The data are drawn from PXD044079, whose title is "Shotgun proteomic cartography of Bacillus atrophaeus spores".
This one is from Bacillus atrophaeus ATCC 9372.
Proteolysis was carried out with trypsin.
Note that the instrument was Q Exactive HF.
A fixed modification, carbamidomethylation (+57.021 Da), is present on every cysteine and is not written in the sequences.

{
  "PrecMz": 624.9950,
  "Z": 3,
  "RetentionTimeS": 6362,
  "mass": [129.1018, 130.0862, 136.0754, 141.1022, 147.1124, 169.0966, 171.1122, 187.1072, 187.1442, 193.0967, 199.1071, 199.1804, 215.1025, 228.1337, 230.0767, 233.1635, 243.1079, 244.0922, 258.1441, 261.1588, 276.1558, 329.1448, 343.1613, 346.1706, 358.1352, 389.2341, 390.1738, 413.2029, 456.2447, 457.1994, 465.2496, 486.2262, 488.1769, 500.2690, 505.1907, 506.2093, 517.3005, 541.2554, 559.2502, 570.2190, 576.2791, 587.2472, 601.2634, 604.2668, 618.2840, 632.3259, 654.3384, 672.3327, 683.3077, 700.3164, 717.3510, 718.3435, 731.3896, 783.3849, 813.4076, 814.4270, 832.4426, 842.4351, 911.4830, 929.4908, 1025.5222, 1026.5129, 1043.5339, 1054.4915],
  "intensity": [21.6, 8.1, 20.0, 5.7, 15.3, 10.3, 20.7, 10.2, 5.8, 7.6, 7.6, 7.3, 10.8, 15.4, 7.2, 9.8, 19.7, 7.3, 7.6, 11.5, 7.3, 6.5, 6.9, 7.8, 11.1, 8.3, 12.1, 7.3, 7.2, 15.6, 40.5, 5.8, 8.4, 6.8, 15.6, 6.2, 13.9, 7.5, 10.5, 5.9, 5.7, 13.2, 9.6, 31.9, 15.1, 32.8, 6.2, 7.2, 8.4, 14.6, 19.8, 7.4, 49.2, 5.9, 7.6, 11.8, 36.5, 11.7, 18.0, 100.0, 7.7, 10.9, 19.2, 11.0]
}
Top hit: VDNQFIINPTVDQLEK (0.99)
PTMs: none | Elemental formula: C83H133N21O28 | Error: +0.1 ppm | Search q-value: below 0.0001 | Source protein: Polyribonucleotide nucleotidyltransferase (pnp, A0ABM5LWP3) | Residues: 157-172
Identified fragments: {"y1-H2O": 129.1018, "y1-NH3": 130.0862, "y1": 147.1124, "internal PT-CO": 171.1122, "a2": 187.1072, "internal PT": 199.1071, "b2": 215.1025, "internal IN": 228.1337, "internal DN": 230.0767, "internal FI-CO": 233.1635, "internal NQ": 243.1079, "internal DQ": 244.0922, "y2-H2O": 258.1441, "internal FI": 261.1588, "y2": 276.1558, "b3": 329.1448, "internal VDQ": 343.1613, "internal DNQ": 358.1352, "y3": 389.2341, "internal NQF": 390.1738, "internal PTVD": 413.2029, "y8-H2O^2": 456.2447, "b4": 457.1994, "y8^2": 465.2496, "y4-NH3": 500.2690, "y4": 517.3005, "a5": 576.2791, "b5-NH3": 587.2472, "b5": 604.2668, "y5": 632.3259, "b6-NH3": 700.3164, "b6": 717.3510, "y6": 731.3896, "b7-NH3": 813.4076, "y7-H2O": 814.4270, "y7": 832.4426, "y8-H2O": 911.4830, "y8": 929.4908, "y9-H2O": 1025.5222, "y9-NH3": 1026.5129, "y9": 1043.5339}